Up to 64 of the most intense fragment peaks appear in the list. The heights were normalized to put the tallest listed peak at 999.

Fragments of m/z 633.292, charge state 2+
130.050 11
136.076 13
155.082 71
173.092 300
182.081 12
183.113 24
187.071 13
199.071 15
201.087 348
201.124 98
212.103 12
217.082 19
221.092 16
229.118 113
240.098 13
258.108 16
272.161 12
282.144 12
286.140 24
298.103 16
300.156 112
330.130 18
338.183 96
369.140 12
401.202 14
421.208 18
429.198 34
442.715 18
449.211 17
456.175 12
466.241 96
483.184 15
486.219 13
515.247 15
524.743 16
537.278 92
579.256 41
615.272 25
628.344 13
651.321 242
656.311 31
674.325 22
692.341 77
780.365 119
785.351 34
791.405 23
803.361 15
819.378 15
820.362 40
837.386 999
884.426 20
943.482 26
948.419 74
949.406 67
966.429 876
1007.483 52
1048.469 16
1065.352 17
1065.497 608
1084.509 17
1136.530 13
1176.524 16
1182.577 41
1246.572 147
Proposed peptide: AEVEGENAQRY (0.99)
Modified residues: none | Elemental formula: C52H80N16O21 | Calculated monoisotopic mass: 1264.5684 Da | Cleavages seen: 9 of 10 | Observed mass: 1264.569 Da
Explained peaks:
136.076 imm(Y)
173.092 a2
182.081 y1
187.071 int EG
201.087 b2
201.124 int EV-CO
229.118 int EV
272.161 a3
282.144 b3-H2O
286.140 int VEG
300.156 b3
338.183 y2
401.202 a4
429.198 b4
449.211 y3-NH3
466.241 y3
486.219 b5
524.743 y9-NH3^2
537.278 y4
651.321 y5
780.365 y6
819.378 y7-H2O
820.362 y7-NH3
837.386 y7
948.419 y8-H2O
949.406 y8-NH3
966.429 y8
1048.469 y9-NH3
1065.497 y9
1084.509 b10
1176.524 y10-H2O
Further peaks fit a co-eluting peptide: QESEVLERQM(ox), 2+, precursor 632.80. Ions: b2 258.108, y4 579.256, y5 692.341, y6 791.405, y8 1007.483, y9 1136.530

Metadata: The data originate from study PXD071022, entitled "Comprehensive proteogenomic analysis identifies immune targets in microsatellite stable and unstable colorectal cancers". The sample originates from Homo sapiens. Sample details: material: primary tumor tissue (sigmoid colon); clinical group: colon adenocarcinoma; extract: HLA class I peptides (W6/32 immunoprecipitation). No protease was used to prepare these peptides. Data were collected on Orbitrap Ascend.